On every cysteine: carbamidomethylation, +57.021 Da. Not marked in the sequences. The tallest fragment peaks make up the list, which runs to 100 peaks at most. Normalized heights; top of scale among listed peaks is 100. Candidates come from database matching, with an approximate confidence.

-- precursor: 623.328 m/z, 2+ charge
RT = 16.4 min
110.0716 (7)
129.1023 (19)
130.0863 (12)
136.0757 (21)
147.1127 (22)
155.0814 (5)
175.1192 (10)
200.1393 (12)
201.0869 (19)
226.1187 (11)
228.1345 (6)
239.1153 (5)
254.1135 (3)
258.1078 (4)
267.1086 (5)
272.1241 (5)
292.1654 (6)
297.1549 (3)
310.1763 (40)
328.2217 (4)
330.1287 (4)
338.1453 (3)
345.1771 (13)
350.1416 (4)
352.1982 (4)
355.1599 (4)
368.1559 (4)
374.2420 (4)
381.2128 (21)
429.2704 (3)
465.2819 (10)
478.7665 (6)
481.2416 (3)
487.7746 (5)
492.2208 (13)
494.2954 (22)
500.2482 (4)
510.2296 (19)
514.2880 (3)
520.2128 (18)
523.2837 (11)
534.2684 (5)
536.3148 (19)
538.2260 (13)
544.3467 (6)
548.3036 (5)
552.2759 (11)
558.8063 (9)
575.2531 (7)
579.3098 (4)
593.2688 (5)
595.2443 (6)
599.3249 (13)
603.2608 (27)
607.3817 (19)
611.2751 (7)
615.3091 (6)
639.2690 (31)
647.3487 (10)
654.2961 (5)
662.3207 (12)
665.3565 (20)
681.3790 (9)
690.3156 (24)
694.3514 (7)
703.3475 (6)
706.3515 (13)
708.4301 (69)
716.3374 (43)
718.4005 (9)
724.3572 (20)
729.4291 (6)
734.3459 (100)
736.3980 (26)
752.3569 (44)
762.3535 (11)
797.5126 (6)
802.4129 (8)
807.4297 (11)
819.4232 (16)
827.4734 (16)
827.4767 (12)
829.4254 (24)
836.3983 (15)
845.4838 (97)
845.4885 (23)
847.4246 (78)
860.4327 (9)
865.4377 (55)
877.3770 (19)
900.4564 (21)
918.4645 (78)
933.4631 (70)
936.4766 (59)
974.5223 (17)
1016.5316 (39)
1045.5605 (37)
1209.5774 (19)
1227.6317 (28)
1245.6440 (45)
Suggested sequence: EAAEHTLLAYK (99%)
Modifications: none; Calculated mass: 1244.6401 Da; Explained intensity: 55%; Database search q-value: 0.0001; Protein match: 14-3-3-like protein (P52908); Location: 146-156; Organism: Chlamydomonas reinhardtii
Matched peaks: 110.0716 [immonium H], 129.1023 [y1-H2O], 130.0863 [y1-NH3], 136.0757 [immonium Y], 147.1127 [y1], 201.0869 [b2], 239.1153 [internal-HT], 254.1135 [b3-H2O], 267.1086 [internal-EH], 272.1241 [b3], 292.1654 [y2-H2O], 310.1763 [y2], 328.2217 [internal-TLL], 338.1453 [internal-AEH], 352.1982 [internal-HTL], 368.1559 [internal-EHT], 381.2128 [y3], 465.2819 [internal-HTLL], 478.7665 [y8-H2O^2], 481.2416 [internal-EHTL], 494.2954 [y4], 510.2296 [a5], 520.2128 [b5-H2O], 523.2837 [y9^2], 538.2260 [b5], 558.8063 [y10^2], 607.3817 [y5], 611.2751 [a6], 639.2690 [b6], 708.4301 [y6], 724.3572 [a7], 734.3459 [b7-H2O], 752.3569 [b7], 827.4767 [y7-H2O], 845.4885 [y7], 847.4246 [b8-H2O], 865.4377 [b8], 918.4645 [b9-H2O], 936.4766 [b9], 974.5223 [y8], 1045.5605 [y9], 1245.6440 [p]

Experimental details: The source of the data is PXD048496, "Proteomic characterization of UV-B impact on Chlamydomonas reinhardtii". The biological material was derived from Chlamydomonas reinhardtii. Digestion of the proteins employed trypsin. Tandem mass spectra were obtained on Q Exactive HF.